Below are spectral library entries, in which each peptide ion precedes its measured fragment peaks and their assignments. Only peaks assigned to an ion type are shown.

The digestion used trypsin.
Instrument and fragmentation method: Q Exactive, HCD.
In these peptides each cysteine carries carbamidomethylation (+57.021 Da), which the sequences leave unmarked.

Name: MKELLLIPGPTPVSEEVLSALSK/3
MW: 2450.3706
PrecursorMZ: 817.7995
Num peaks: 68
169.133 51 int PV-CO
171.113 21 int PT-CO
181.097 13 int PT-H2O
185.165 8 int VL-CO
197.128 28 int PV
199.108 15 int PT
199.180 16 int LL-CO
201.123 9 y4-NH3^2+
213.159 7 int VL
215.139 10 int EL-CO
216.134 10 y2-H2O
217.082 11 int SE
227.175 25 int LL
234.145 46 y2
238.118 13 int GPT-H2O
243.134 20 int EL
252.134 8 int PGP
256.129 9 int GPT
260.142 16 b2
272.160 8 int LSA
284.160 11 int PVS
338.207 9 int ELL-H2O
340.259 14 int LLL
346.124 11 int SEE
347.228 26 y3
353.182 47 int PGPT
356.218 32 int ELL
371.228 10 int KEL
389.185 20 b3
413.202 7 int PVSE
418.265 19 y4
445.192 11 int VSEE
469.302 26 int ELLL
484.312 14 int KELL
502.269 23 b4
505.298 44 y5
542.245 16 int PVSEE
549.303 16 int PGPTPV
587.358 10 a5
615.353 46 b5
618.382 37 y6
629.848 43 y12^2+
641.314 12 int PVSEEV
700.442 15 a6
717.449 27 y7
728.437 90 b6
728.898 7 y14^2+
796.929 23 y16-H2O^2+
797.433 30 y16-H2O^2+ 13C
805.935 72 y16^2+
806.436 92 y16^2+ 13C
813.526 16 a7
823.510 6 b7-H2O
841.520 100 b7
846.492 23 y8
862.478 13 y17^2+
862.978 20 y17^2+ 13C
975.539 20 y9
995.594 12 b9
1044.556 11 y10-H2O
1062.567 92 y10
1161.636 22 y11
1193.702 14 b11
1258.688 90 y12
1359.734 9 y13
1513.812 9 y15
1610.861 8 y16
1611.866 9 y16 13C
Chance of being right: 99%

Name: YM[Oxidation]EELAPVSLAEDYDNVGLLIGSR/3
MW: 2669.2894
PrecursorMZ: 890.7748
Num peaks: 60
185.128 6 int LA
197.128 8 int PV
201.087 8 int AE
201.123 10 int SL
214.119 4 int NV
247.108 4 b2-CH4SO
251.102 6 int DY-CO
259.092 4 int EE
262.150 9 y2
266.149 32 int PVS-H2O
272.160 4 int SLA
277.085 12 int M[Oxidation]E
279.097 6 int DY
284.160 14 int PVS
284.196 7 int GLL
302.145 7 y3-NH3
311.106 19 b2
314.170 4 int ELA
316.113 8 int AED
319.172 75 y3
354.165 4 int EEL-H2O
372.175 6 int EEL
393.140 3 int YDN
397.244 6 int PVSL
406.127 12 int M[Oxidation]EE
415.229 5 y4-NH3
432.256 36 y4
440.148 14 b3
443.212 4 int EELA
468.281 5 int PVSLA
519.208 6 int M[Oxidation]EEL
545.340 36 y5
569.190 14 b4
597.325 6 int PVSLAE
618.276 3 b5-CH4SO
654.280 5 a5
658.424 12 y6
682.275 11 b5
689.314 12 b6-CH4SO
715.445 100 y7
725.317 8 a6
735.301 6 b6-H2O
753.311 50 b6
814.514 18 y8
928.556 30 y9
949.429 8 b8
1018.455 8 b9-H2O
1026.563 3 y10-NH3
1036.465 9 b9
1043.584 31 y10
1149.543 3 b10
1189.618 4 y11-NH3
1206.649 24 y11
1304.655 4 y12-NH3
1321.673 26 y12
1432.714 5 y13-H2O
1433.700 8 y13-NH3
1450.716 24 y13
1521.752 16 y14
1721.878 4 y16
Chance of being right: 99%

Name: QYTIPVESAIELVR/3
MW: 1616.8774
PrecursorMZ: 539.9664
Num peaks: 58
131.081 7 int SA-CO
136.075 9 Imm-Y
157.133 13 int AI-CO
158.092 6 y1-NH3
159.076 5 int SA
169.133 31 int PV-CO
175.119 41 y1
185.128 5 int AI
185.165 7 int LV-CO
187.144 5 int TI-CO
197.128 20 int PV
199.071 13 int ES-H2O
213.159 4 int LV
215.139 12 int TI
217.082 3 int ES
243.133 22 int IE
257.160 9 y2-NH3
264.134 10 a2
270.108 4 int ESA-H2O
272.160 4 int SAI
274.118 5 b2-H2O
274.187 17 y2
275.102 6 b2-NH3
288.119 3 int ESA
292.129 21 b2
314.170 4 int AIE
315.202 5 y5^2+
326.171 21 int PVE
356.218 5 int IEL
370.244 6 y3-NH3
375.166 40 b3-H2O
376.149 9 b3-NH3
387.271 47 y3
393.176 20 b3
401.202 4 int ESAI
413.203 4 int PVES
478.266 3 a4
484.240 3 int PVESA
488.250 54 b4-H2O
498.302 10 y4-H2O
506.261 38 b4
516.313 100 y4
547.813 3 y10-H2O^2+
556.817 3 y10^2+
575.320 3 a5
585.302 11 b5-H2O
603.313 12 b5
629.397 79 y5
684.369 13 b6-H2O
700.434 30 y6
702.383 8 b6
769.453 3 y7-H2O
787.466 72 y7
813.412 4 b7-H2O
898.498 18 y8-H2O
916.508 49 y8
971.476 3 b9-H2O
1015.575 6 y9
Chance of being right: 99%

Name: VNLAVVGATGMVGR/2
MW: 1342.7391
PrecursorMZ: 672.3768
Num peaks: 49
104.053 23 Imm-M
112.087 2 Imm-R-NH3
143.118 4 int AV-CO
157.133 2 int LA-CO
158.092 2 y1-NH3
171.112 8 int AV
171.149 3 int VV-CO
175.119 8 y1
185.128 10 int LA
186.123 5 a2
197.092 10 b2-NH3
199.144 4 int VV
200.139 6 int NL-CO
214.118 100 b2
215.114 2 y2-NH3
228.134 18 int NL
232.140 7 y2
270.181 6 int AVV
284.196 7 int LAV
290.116 2 int TGM
299.171 27 int NLA
299.208 3 a3
309.192 2 b3-H2O
314.182 2 y3-NH3
327.202 48 b3
331.208 4 y3
370.244 6 a4
380.230 2 b4-H2O
381.212 16 b4-NH3
383.265 2 int LAVV
398.239 39 b4
462.247 2 y4
469.313 4 a5
480.281 6 b5-NH3
497.308 9 b5
519.270 11 y5
579.351 2 b6-NH3
596.377 2 b6
620.318 13 y6
691.354 13 y7
730.365 2 y8-H2O
731.352 2 y8-NH3
748.376 78 y8
829.435 2 y9-H2O
830.425 2 y9-NH3
847.444 81 y9
946.512 45 y10
1017.550 31 y11
1130.635 8 y12
Chance of being right: 99%